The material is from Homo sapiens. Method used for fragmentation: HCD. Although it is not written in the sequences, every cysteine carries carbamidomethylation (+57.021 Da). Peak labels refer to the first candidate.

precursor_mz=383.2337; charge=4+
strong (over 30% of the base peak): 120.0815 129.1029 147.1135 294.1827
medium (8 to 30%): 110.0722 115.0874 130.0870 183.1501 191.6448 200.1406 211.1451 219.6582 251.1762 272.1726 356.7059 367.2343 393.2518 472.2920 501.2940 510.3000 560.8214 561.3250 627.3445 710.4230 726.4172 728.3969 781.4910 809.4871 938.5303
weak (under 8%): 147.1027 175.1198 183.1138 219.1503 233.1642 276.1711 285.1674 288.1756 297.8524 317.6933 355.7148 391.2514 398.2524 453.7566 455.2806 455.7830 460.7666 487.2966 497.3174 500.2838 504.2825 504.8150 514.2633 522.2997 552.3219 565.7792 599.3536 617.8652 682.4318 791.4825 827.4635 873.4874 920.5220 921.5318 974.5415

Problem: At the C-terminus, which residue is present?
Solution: K, that is, lysine.

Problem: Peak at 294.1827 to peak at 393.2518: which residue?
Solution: Gap of 99.0691 observed, consistent with residue mass 99.0684 for valine (V).

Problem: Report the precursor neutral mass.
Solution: (m/z − 1.00728) × 4 = 1528.906 Da.

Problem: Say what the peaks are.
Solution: 147.1135 = y_1, 294.1827 = y_2, 393.2518 = y_3, 522.2997 = y_4, 453.7566 = y_7^2+, 510.3000 = y_8^2+, 560.8214 = y_9^2+, 200.1406 = b_2, 455.2806 = b_8^2+, 504.8150 = b_9^2+, 129.1029 = y_1-18, 130.0870 = y_1-17, 276.1711 = y_2-18, 504.2825 = y_4-18, 501.2940 = y_8-18^2+, 183.1138 = b_2-17, 500.2838 = TLRE internal, 514.2633 = REVE internal, 710.4230 = PLTLRE internal, 120.0815 = F immonium, 561.3250 = y_9^2+ iso1

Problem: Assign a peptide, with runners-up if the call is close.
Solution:
1. AKPLTLREVEVFK 99%